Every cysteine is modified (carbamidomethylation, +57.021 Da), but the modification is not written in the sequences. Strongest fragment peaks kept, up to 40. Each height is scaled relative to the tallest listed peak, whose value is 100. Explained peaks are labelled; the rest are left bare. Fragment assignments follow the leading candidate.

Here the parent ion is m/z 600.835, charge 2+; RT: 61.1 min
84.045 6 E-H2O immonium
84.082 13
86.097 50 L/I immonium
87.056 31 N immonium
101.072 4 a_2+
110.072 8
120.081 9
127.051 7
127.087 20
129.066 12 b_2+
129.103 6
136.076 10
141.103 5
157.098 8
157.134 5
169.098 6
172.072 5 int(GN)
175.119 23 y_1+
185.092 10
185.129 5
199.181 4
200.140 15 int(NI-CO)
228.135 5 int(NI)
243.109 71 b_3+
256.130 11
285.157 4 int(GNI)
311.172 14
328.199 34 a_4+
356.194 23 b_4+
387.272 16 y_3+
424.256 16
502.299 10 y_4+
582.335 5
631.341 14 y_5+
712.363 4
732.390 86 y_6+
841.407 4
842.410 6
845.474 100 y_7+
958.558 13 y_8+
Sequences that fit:
1. AGNIITEDVIR	firm, 99%
Chemical formula: C51H89N15O18; Calculated mass: 1199.6510 Da; Bonds covered: 8 of 10; Stretches of unproven order: A1-G2, V9-I10

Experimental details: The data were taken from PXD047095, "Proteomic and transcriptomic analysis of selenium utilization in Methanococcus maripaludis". Organism of origin: Methanococcus maripaludis. Experimental condition: strain: JJ (DSM 2067); genome: CP026606; material: cells; medium: McSe medium. Protease used: trypsin. Which instrument and fragmentation? Q Exactive and HCD.